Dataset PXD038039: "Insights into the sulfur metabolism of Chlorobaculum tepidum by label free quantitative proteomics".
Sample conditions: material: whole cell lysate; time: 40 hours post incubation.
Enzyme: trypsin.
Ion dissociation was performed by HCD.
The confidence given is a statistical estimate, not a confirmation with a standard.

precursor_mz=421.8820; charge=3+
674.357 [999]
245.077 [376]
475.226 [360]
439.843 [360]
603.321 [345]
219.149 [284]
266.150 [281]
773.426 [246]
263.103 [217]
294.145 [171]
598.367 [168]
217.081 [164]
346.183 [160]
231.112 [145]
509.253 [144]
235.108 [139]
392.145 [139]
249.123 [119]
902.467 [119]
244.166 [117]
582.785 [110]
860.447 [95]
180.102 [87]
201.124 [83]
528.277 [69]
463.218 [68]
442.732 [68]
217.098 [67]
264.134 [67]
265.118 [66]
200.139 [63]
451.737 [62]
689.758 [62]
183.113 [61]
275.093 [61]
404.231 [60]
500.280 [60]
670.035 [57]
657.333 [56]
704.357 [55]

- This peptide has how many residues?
  11 residues in total.

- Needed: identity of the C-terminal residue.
  Arginine, i.e. R.

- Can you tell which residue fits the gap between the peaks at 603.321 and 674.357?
  The gap amounts to 71.036; the matching residue is alanine (A) at residue mass 71.037.

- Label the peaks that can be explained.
  y3 +NGR at 346.183 | y4 +E at 475.226 | y5 +K at 603.321 | y6 +A at 674.357 | y7 +V at 773.426 | y8 +E at 902.467 | y8^2 at 451.737 | y9^2 +D at 509.253 | y10^2 +F at 582.785 | y6-NH3 at 657.333 | y8-H2O^2 at 442.732 | a2 at 219.149 | AK internal at 200.139 | DE-CO internal at 217.081 | FD-CO internal at 235.108 | DE internal at 245.077 | FD internal at 263.103 | FDE internal at 392.145

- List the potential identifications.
  VFDEVAKENGR
Posterior probability: 99%

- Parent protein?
  3-oxoacyl-[acyl-carrier-protein] reductase (fabG, Q8KAP0), residues 71 to 81.